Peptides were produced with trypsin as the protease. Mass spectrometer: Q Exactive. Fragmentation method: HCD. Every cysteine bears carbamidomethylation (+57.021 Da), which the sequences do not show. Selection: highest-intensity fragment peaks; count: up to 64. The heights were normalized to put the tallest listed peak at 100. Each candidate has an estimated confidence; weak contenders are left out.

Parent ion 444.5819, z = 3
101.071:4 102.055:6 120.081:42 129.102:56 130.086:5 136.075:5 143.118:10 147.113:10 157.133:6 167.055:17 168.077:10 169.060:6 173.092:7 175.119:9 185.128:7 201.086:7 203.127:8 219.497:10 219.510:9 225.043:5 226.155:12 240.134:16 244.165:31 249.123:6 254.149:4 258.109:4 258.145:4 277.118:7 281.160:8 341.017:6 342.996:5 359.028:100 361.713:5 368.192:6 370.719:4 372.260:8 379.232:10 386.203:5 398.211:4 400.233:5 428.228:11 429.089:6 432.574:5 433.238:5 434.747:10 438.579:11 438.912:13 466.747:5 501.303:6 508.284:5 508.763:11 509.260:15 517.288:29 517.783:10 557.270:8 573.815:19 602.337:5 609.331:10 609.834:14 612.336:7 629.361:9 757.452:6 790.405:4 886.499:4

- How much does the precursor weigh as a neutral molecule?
  1330.724 Da, where the mass equals 3 times (m/z − 1.00728).

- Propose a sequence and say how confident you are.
  QGLFEKQEKPK
Reliability: 99%

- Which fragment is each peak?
  129.102 is y1-H2O, 120.081 is immonium F, 244.165 is y2, 517.288 is y8^2+, 438.912 is precursor-H2O^3+ 13C, 226.155 is y2-H2O, 438.579 is precursor-H2O^3+, 428.228 is b4-H2O, 434.747 is y7-H2O^2+, 147.113 is y1, 168.077 is b2-H2O, 379.232 is y6^2+, 629.361 is y5, 281.160 is b3-H2O, 372.260 is y3, 557.270 is b5-H2O, 612.336 is y5-NH3, 102.055 is immonium E, 368.192 is internal EKQ-H2O, 169.060 is b2-NH3, 501.303 is y4, 757.452 is y6, 130.086 is y1-NH3, 602.337 is y10^2+, 508.284 is y8-H2O^2+, 386.203 is internal EKQ, 101.071 is a1, 886.499 is y7, 370.719 is y6-NH3^2+

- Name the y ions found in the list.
  y1, y2, y3, y4, y5, y6, y7, y8 and y10.